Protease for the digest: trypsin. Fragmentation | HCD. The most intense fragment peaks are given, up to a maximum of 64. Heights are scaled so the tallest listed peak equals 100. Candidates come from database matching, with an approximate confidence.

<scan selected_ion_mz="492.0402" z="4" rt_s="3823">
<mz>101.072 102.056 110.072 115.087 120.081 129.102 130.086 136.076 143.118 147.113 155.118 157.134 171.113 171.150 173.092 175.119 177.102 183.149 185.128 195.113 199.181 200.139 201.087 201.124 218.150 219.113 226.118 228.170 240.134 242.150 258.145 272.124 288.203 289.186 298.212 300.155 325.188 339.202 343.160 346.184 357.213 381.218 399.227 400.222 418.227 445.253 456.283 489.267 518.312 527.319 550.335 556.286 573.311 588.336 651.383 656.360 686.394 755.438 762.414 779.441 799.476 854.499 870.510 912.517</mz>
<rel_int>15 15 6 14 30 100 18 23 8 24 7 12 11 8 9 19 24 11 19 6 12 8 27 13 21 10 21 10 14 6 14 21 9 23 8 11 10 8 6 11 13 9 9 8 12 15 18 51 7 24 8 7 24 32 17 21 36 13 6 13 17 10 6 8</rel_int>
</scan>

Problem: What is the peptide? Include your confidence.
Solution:
  KEVVAEVVKAPQVVAEAAK (confidence 99%)

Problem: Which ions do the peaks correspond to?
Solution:
101.072  imm(Q)
102.056  imm(E)
129.102  y1-H2O
130.086  y1-NH3
147.113  y1
200.139  y2-H2O
201.124  y2-NH3
218.150  y2
240.134  b2-H2O
258.145  b2
272.124  int(AEA)
289.186  y3
300.155  int(VAE)
325.188  int(PQV)
339.202  b3-H2O
343.160  int(AEAA)
357.213  b3
399.227  y8-H2O²⁺
400.222  y4-H2O
418.227  y4
456.283  b4
489.267  y5
518.312  b10-H2O²⁺
527.319  b5
588.336  y6
656.360  b6
755.438  b7
854.499  b8
912.517  y9

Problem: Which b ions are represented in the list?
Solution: b2, b3, b4, b5, b6, b7 and b8.

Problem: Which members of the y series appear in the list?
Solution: y1, y2, y3, y4, y5, y6 and y9.

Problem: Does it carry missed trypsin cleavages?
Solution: Yes, 2: after K1 and K9.

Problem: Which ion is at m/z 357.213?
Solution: The peak at m/z 357.213 comes from b3, that is, the first 3 residues (KEV), charge 1+.